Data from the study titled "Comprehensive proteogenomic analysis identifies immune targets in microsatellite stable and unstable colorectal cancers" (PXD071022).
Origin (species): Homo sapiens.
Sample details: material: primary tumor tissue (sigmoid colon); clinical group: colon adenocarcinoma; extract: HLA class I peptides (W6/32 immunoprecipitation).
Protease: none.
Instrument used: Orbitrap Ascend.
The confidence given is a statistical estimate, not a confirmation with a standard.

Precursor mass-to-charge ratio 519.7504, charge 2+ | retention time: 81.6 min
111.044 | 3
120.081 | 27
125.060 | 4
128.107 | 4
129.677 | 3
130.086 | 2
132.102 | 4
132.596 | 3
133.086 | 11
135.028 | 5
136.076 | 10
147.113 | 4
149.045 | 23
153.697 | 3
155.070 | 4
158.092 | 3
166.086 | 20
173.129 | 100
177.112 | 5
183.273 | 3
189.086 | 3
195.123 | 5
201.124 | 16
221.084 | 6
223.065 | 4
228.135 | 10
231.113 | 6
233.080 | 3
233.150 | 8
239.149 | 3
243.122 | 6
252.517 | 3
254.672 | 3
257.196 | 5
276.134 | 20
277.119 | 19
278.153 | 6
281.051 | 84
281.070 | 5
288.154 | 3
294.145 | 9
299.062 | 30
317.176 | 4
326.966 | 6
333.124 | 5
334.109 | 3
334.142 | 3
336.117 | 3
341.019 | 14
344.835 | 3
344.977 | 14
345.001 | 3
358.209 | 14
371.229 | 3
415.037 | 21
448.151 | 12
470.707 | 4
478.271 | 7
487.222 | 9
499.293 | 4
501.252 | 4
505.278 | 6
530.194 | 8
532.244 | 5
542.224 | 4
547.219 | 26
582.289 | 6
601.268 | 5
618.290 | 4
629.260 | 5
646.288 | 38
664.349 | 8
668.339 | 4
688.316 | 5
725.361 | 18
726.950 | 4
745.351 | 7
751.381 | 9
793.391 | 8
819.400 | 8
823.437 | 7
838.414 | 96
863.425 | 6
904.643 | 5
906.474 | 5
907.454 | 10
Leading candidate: NAM[Oxidation]DVVVQF
Estimated confidence: secure
Formula: C45H71N11O15S | Cleavages seen: 6 of 8 | Source protein: Phosphatidylserine lipase ABHD16A (ABHD16A, O95870) | Taxon: Homo sapiens | Residues the ladder does not order: N1-M3
Peak annotations: y_1 = 166.09 | y_2 = 294.15 | b_3 = 333.12 | b_4 = 448.15 | b_5 = 547.22 | b_6 = 646.29 | b_7 = 745.35 | y_2-H2O = 276.13 | y_2-NH3 = 277.12 | b_5-NH3 = 530.19 | b_6-CH4SO = 582.29 | b_6-NH3 = 629.26 | a_2 = 158.09 | a_6 = 618.29 | imm. F = 120.08